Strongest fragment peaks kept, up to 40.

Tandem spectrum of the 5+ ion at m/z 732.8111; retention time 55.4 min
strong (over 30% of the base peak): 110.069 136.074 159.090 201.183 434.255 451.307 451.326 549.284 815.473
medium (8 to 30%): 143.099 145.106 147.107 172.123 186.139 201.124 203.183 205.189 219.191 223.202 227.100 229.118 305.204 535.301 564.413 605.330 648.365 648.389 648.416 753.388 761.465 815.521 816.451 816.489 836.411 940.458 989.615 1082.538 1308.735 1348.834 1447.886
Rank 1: [iTRAQ8plex]-EDFGTIDILVHSLANGPEVTK[iTRAQ8plex]PLLETSR [90%]
PTMs: an iTRAQ 8-plex tag on the N-terminus and an iTRAQ 8-plex tag on K21 | Formula: C149[13C]14H267N41[15N]2O51 | Calculated mass: 3659.0032 Da | Mass error: +4.4 ppm | Explained intensity: 35% | Bonds covered: 9 of 27 | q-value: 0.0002
Peak annotations:
y5	605.330
y7	815.473
y9	1348.834
y10	1447.886
b1	434.255
b2	549.284
b4	753.388
b7	1082.538
b12^2+	816.451
b5-H2O	836.411
imm(H)	110.069

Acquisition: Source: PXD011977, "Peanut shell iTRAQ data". Sample source (organism): Arachis hypogaea. The sample: run type: fraction series; material: shell; extract: high-pH reversed-phase peptide fraction; itraq channels: mixed treatment conditions. Proteolysis was carried out with trypsin. Instrument for these spectra: TripleTOF 5600.